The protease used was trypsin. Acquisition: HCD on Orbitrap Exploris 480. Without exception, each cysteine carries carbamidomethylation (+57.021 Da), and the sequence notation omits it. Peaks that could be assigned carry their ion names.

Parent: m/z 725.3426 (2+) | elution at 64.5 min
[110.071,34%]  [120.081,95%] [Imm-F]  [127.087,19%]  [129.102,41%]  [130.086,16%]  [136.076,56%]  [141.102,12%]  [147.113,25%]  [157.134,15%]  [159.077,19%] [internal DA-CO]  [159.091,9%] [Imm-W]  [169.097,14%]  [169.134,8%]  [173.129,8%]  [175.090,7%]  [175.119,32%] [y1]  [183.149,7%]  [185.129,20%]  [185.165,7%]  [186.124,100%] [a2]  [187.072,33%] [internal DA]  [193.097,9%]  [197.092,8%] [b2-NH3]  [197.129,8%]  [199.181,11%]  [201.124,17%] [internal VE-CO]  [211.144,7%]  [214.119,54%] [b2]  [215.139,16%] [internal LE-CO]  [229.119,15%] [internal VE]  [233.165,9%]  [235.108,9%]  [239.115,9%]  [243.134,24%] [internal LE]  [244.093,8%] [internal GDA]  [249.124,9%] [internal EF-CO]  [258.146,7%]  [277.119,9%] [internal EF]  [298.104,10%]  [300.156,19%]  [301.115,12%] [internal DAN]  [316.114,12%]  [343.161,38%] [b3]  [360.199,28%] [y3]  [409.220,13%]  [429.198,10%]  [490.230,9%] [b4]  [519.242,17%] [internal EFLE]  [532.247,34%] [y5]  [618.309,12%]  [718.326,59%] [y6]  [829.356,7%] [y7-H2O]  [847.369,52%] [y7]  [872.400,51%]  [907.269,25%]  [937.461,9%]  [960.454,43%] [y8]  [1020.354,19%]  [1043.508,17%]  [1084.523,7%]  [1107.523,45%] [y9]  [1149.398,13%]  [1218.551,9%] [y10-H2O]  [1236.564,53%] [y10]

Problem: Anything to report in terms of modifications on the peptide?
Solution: No, none.

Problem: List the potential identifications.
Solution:
- NVEFLEWGDANR (0.99)